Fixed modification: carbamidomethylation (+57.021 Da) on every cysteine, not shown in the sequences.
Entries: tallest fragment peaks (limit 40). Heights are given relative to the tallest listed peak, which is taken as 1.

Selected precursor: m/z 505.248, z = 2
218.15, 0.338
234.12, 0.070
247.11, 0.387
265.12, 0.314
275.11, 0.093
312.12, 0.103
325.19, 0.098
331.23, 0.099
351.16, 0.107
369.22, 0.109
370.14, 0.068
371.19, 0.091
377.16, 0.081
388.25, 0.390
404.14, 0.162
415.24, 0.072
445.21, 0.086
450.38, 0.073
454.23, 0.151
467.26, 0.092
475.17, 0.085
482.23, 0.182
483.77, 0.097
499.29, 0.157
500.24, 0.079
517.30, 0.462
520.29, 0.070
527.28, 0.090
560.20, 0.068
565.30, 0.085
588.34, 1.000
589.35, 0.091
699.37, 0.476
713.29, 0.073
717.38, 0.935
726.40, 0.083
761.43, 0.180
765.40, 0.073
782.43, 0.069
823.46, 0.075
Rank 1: EYEAEGIAK - 99%
Modified residues: none
Molecular formula: C44H68N10O17
Intensity explained: 62%
Cleavages seen: 6 of 8
Protein: Methylcrotonoyl-CoA carboxylase beta chain, mitochondrial (MCCC2, Q9HCC0)
Position in protein: 412-420
Organism: Homo sapiens
Observed mass: 1008.481 Da
Residues the ladder does not order: E1-Y2, A8-K9
Peak identities: 218.15 is y2; 265.12 is a2; 275.11 is b2-18; 331.23 is y3; 371.19 is int AEGI; 388.25 is y4; 404.14 is b3-18; 475.17 is b4-18; 499.29 is y5-18; 517.30 is y5; 588.34 is y6; 699.37 is y7-18; 717.38 is y7

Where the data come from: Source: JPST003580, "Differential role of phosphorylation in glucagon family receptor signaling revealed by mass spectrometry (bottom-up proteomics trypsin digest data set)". Source species: Homo sapiens. Conditions of this sample: strain: FreeStyle 293-F; material: cells; treatment: vehicle (DMSO); time: 10 min. Digest: trypsin.